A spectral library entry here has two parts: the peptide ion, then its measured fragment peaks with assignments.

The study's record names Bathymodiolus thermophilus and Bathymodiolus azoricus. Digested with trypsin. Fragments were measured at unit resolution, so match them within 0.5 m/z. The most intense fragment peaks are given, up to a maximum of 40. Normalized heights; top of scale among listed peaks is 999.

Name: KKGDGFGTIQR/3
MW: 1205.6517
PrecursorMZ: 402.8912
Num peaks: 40
175.2 51 y(1)
259.3 22
278.8 60
285.5 44
286.3 27
287.7 35 y(5)++
288.3 39
294.5 25
299.9 17
303.3 135 y(2)
304.3 21
309.0 21
317.3 43 b(6)++
317.9 27
331.7 22
345.7 20 b(7)++
352.5 18
367.4 22
373.9 19
380.9 23
382.4 33
384.5 50
385.5 144
387.4 50
391.5 999
393.5 75
394.2 35
396.9 296
397.5 56
416.3 112 y(3)
438.9 19
444.0 35
452.7 37
517.2 47
530.6 41
556.4 32
574.3 81 y(5)
575.4 32 y(5) M+1
591.3 37
633.5 39 b(6)
Assignment confidence: confident, 99%

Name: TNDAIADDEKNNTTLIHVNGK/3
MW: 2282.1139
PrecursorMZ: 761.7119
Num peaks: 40
331.2 73 b(3)
402.3 92 b(4)
487.3 62 a(5)
515.3 56 b(5)
554.4 104 y(5)
633.6 56
652.4 63
667.5 104 y(6)
690.5 72
701.7 60
717.5 57
726.2 57
734.8 140 y(13)++
735.6 57
743.7 138 b(14)-H2O++
744.5 138
750.4 320
780.6 84 y(7)
781.7 55 y(7) M+1
791.7 79
800.0 71 b(15)-H2O++
849.7 242 y(15)++
876.3 236
877.2 134
881.7 119 y(8)
882.6 79 y(8) M+1
885.2 999 y(16)++
886.1 287
932.8 98 y(17)-H2O++
933.7 105
934.5 73
941.7 417 y(17)++
942.6 213
977.3 253 y(18)++
978.2 84
983.7 88 b(18)++
1025.9 94 y(19)-H2O++
1026.6 58
1034.7 327 y(19)++
1035.7 150
Assignment confidence: confident, 99%

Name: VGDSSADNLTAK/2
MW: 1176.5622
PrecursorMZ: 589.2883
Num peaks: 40
272.2 156 b(3)
319.3 77 y(3)
330.3 63
341.3 60 b(4)-H2O
359.3 77 b(4)
388.4 62
441.8 82
450.3 74
474.4 78
481.4 81
493.4 63
497.2 67
502.5 102 y(10)-H2O++
511.6 190 y(10)++
530.8 87 y(11)-H2O++
539.7 101
546.5 115 y(5)
562.4 191
565.9 64
571.4 789
572.4 173
574.5 84
576.6 75
578.8 67
580.1 999 prec-H2O++
580.7 340
581.4 87
661.4 182 y(6)
662.4 100 y(6) M+1
732.5 441 y(7)
733.5 102 y(7) M+1
757.6 71
819.5 323 y(8)
820.5 132 y(8) M+1
859.4 63 b(9)
906.6 204 y(9)
907.6 155
960.5 81 b(10)
1021.5 181 y(10)
1078.5 169 y(11)
Assignment confidence: confident, 99%

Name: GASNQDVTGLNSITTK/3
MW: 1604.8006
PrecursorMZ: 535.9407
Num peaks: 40
281.1 176
332.3 88 y(6)++ or y(3)-NH3
343.3 132
349.3 94 y(3)
406.9 94 b(9)-H2O++
456.4 74
457.3 199
458.4 208
459.3 87
462.4 111 y(4)
467.9 476 y(9)++
472.5 358 b(10)++
487.5 125
503.2 202
512.6 75
515.3 103
517.5 93 y(10)++
518.3 177
519.1 214
524.1 999
527.1 234
549.3 181 y(5)
573.2 129 b(6)
616.4 363
629.4 78 b(13)++
663.4 468 y(6)
664.4 107 y(6) M+1
672.3 283 b(7)
694.8 267
695.5 388
721.5 101 b(15)-H2O++
729.5 282
730.7 245
731.6 83
739.8 143 y(14)++
773.4 91 b(8)
776.5 97 y(7)
800.6 310
830.4 234 b(9)
833.6 121 y(8)
Assignment confidence: confident, 99%

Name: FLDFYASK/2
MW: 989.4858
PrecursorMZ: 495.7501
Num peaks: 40
233.2 322 a(2)
234.2 84
253.3 52
261.3 199 b(2)
262.3 18
305.3 29 y(3)
376.4 84 b(3)
377.3 22 b(3) M+1
379.5 15
391.4 46
410.5 14
441.4 16
468.3 55 y(4)
469.3 31
475.0 20
477.3 33
478.3 110
479.3 50
486.7 83 prec-H2O++
487.3 126
489.1 22
592.3 22
596.4 20
615.4 114 y(5)
628.3 19
641.6 22
676.7 19
687.9 15
713.5 17
715.5 34
730.4 999 y(6)
731.4 367 y(6) M+1
743.5 23
745.7 17
757.3 15
764.0 16
836.6 15
843.6 67 y(7)
844.4 28
845.5 16
Assignment confidence: confident, 99%